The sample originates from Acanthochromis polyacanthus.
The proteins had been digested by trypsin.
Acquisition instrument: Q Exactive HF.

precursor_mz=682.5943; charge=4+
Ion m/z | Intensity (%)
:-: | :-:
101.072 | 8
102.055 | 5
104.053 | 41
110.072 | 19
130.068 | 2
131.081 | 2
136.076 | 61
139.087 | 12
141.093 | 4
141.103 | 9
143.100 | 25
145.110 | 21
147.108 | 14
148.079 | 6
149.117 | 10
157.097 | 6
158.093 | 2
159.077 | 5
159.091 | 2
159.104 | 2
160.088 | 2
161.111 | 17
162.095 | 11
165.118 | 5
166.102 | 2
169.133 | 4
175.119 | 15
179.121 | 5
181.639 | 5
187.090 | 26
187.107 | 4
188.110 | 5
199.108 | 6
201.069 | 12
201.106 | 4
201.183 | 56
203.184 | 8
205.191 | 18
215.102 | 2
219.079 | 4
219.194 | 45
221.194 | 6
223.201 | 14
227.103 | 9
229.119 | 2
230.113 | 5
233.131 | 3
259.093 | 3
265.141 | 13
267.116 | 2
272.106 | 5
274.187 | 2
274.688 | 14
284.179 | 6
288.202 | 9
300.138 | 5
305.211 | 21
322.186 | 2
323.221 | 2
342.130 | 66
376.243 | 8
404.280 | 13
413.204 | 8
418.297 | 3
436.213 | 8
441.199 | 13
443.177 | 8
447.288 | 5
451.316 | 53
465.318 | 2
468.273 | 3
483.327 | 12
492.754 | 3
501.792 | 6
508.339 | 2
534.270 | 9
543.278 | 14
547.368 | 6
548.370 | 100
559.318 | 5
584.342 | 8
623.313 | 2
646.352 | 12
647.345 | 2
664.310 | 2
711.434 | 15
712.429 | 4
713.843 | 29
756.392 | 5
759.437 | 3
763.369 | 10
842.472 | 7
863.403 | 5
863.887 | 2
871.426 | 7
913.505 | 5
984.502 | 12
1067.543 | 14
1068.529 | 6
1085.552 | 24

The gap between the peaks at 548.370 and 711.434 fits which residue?
The separation is 163.064, consistent with tyrosine (Y) at residue mass 163.063.

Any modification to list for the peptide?
Yes, the peptide carries an iTRAQ 8-plex tag on the N-terminus and an iTRAQ 8-plex tag on K20.

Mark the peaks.
ion	m/z
Imm-E	102.055
Imm-M	104.053
Imm-H	110.072
int(SA-CO)	131.081
Imm-Y	136.076
int(SA)	159.077
int(DV-CO)	187.107
int(TP)	199.108
int(MS-H2O)	201.069
int(DV)	215.102
int(MS)	219.079
int(PE)	227.103
int(DI)	229.119
int(SAA)	230.113
y2++	274.688
whole tag	305.211
int(PED)	342.130
b6++	436.213
int(PEDV)	441.199
int(TPED)	443.177
b2	447.288
y1	451.316
b7++	492.754
b8-H2O++	534.270
b8++	543.278
y2	548.370
b3	584.342
y3	711.434
b11++	713.843
b5	756.392
b12++	763.369
y4	842.472
b14-H2O++	863.403
b6	871.426
y5	913.505
b7	984.502
b8-H2O	1067.543
b8	1085.552

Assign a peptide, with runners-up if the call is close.
[+304.2054]-AAHGDDITPEDVMSAAMYPK[+304.2054] - 99%

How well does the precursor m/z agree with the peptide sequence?
Since the calculated m/z is 682.5949, the error works out to -0.9 ppm.

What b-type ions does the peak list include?
b2, b3, b5, b6, b7, b8, b11 and b12.